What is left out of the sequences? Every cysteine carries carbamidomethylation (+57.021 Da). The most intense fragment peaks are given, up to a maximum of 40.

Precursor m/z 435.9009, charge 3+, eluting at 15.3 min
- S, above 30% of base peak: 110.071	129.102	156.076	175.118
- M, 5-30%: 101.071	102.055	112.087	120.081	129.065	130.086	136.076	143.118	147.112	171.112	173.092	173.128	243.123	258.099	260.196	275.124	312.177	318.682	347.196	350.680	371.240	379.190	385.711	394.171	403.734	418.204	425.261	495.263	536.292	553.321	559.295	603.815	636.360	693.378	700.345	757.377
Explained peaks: {"y1+ +K": 147.112, "y2+ +L": 260.196, "y11++": 603.815, "b2+ +VA": 171.112, "y1-H2O+": 129.102, "y1-NH3+": 130.086, "y9-NH3++": 495.263, "y10-H2O++": 559.295, "a2+": 143.118, "imm Q": 101.071, "imm E": 102.055, "imm H": 110.071}
Proposed sequence: VAEQGSHSHLLK
Est. probability: 0.90
Other contenders: n/a
Elemental formula: C56H92N18O18 | Explained intensity: 40% | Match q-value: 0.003

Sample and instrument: This one is from Arabidopsis thaliana. Enzyme used for proteolysis: trypsin. Fragmentation by HCD; spectra measured on Q Exactive HF-X.